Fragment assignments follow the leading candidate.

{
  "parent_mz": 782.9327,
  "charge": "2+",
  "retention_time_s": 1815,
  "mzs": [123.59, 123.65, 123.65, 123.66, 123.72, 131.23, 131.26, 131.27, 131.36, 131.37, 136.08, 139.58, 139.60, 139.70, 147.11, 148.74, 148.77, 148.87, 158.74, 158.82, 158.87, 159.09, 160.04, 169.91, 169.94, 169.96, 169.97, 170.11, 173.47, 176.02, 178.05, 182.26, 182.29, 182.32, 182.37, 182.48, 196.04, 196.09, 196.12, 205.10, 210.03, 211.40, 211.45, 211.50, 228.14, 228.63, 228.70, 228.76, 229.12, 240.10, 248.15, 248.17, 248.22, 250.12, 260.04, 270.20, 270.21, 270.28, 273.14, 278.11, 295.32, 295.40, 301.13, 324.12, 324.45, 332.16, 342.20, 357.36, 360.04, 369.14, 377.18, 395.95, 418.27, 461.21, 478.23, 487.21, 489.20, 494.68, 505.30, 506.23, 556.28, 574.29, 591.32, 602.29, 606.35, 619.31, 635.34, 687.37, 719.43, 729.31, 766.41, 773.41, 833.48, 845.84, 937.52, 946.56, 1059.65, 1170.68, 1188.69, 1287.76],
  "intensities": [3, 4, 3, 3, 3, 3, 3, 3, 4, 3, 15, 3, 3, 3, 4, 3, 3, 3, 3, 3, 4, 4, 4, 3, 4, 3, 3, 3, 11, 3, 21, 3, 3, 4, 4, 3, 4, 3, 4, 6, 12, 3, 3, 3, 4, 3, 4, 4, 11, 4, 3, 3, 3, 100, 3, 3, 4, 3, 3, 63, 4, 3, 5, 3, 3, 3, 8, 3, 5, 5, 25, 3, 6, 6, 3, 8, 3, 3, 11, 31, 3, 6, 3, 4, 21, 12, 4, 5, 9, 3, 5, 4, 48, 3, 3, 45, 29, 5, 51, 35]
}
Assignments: 147.11 y1, 418.27 y4, 505.30 y5, 606.35 y6, 719.43 y7, 833.48 y8, 946.56 y9, 1059.65 y10, 1188.69 y11, 1287.76 y12, 278.11 b2, 377.18 b3, 506.23 b4, 619.31 b5, 1170.68 y11-H2O, 250.12 a2, 478.23 a4, 591.32 a5, 228.14 int IN, 229.12 int VE, 342.20 int VEL, 136.08 Imm-Y
Best match: [+57.0215]-GYVELINITSSAIK (0.70)
Precursor neutral mass: 1563.851 Da

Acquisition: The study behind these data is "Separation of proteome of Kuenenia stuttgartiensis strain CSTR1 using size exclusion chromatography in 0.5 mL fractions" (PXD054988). The sample was obtained from Candidatus Kuenenia stuttgartensis. Digested with trypsin. The instrument in this experiment was Orbitrap Fusion; ions were fragmented by HCD.